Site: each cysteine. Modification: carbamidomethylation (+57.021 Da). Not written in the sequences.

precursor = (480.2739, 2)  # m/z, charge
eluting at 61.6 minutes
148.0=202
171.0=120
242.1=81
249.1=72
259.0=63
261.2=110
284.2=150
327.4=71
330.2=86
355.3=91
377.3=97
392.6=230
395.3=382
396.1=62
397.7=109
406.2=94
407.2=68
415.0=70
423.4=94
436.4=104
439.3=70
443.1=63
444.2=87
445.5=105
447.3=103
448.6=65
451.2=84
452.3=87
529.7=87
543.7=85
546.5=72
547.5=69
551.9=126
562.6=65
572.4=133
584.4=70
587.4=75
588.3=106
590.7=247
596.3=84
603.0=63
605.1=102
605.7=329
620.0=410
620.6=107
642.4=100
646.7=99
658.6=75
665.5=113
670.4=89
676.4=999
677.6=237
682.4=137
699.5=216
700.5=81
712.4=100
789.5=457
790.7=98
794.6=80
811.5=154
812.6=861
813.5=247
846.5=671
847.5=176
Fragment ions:
  261.2 y2 +LE
  676.4 y6
  789.5 y7 +I
  395.3 y7²⁺
  846.5 y8 +G
  284.2 b3 +IGI
  355.3 b4 +A
  699.5 b7 +KSE
  812.6 b8 +L
  587.4 y5-H2O
  682.4 b7-NH3
  794.6 b8-H2O
  677.6 y6 13C
  700.5 b7 13C
  813.5 b8 13C
  847.5 y8 13C
Top hit: IGIAKSELE
Reliability: confident
PTMs: none; Elemental formula: C42H74N10O15; Share of listed intensity explained: 49%; Bonds covered: 6 of 8; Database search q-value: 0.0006; Taxon: Schizosaccharomyces pombe

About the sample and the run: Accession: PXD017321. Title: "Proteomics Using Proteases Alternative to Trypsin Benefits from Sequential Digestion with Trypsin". Taxon: Schizosaccharomyces pombe OY26. Conditions of this sample: strain: oy26; material: whole cell lysate; extract: in-gel digest with GluC. For digestion, Glu-C was used. Fragment spectra were generated by CID and measured on LTQ Orbitrap Elite. Fragment masses are of low resolution, good to about 0.5 m/z.